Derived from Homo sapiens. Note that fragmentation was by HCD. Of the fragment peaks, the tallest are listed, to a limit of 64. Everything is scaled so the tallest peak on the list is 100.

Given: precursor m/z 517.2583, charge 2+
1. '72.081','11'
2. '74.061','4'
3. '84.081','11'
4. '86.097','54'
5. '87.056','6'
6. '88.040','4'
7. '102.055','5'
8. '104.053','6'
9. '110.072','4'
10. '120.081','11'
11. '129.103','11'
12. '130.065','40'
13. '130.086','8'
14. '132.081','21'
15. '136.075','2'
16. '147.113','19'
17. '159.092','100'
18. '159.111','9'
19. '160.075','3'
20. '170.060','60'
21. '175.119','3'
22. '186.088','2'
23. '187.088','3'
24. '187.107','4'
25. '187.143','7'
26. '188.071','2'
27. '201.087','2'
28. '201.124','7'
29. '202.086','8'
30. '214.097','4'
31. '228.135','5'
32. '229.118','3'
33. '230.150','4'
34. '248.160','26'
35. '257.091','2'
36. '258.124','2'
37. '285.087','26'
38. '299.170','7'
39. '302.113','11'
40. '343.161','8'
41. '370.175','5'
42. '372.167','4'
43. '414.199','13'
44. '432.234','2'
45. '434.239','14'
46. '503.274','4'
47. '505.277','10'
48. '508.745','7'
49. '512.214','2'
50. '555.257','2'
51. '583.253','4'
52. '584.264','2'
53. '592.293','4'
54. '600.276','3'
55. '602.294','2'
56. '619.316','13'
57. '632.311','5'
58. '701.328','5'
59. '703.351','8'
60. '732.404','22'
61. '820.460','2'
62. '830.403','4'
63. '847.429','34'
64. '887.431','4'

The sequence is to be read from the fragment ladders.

Neutral precursor mass: 1032.502 Da, from m/z 517.2583 at charge 2+.

y fragments, read from the C-terminus, starting with one water and one proton (19.018):
y1 147.113: +128.095 = K
y2 248.160: +101.047 = T
y3 434.239: +186.079 = W
y4 505.277: +71.038 = A
y5 619.316: +114.039 = N
y6 732.404: +113.088 = L/I
y7 847.429: +115.025 = D
From the final y ion to the whole peptide (MH+): 186.08 = W

b series, read from the N-terminus, beginning at a proton (1.007):
b2 302.113: +301.106 = maybe D + W; order not shown
b 600.276: +298.163 = residues left unassigned
End of the b ladder to MH+ - H2O: 415.22 = residues left unassigned

Sequence matched: WDLNAWTK (theoretical mass 1032.503 Da). The steps do not tell L from I, so the letters chosen there are not shown by the ladders.

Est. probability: 99%
Assigned peaks:
74.061 → immonium T
84.081 → immonium K-NH3
86.097 → immonium L/I
87.056 → immonium N
88.040 → immonium D
129.103 → y(1)-H2O
130.086 → y(1)-NH3
147.113 → y(1)
159.092 → immonium W
186.088 → int NA
201.124 → int DL-CO
228.135 → int LN
229.118 → int DL
230.150 → y(2)-H2O
248.160 → y(2)
258.124 → int AW
299.170 → int LNA
302.113 → b(2)
343.161 → int DLN
372.167 → int NAW
414.199 → int DLNA
434.239 → y(3)
505.277 → y(4)
508.745 → p-NH3^2+
512.214 → b(4)-NH3
583.253 → b(5)-NH3
600.276 → b(5)
602.294 → y(5)-NH3
619.316 → y(5)
732.404 → y(6)
830.403 → y(7)-NH3
847.429 → y(7)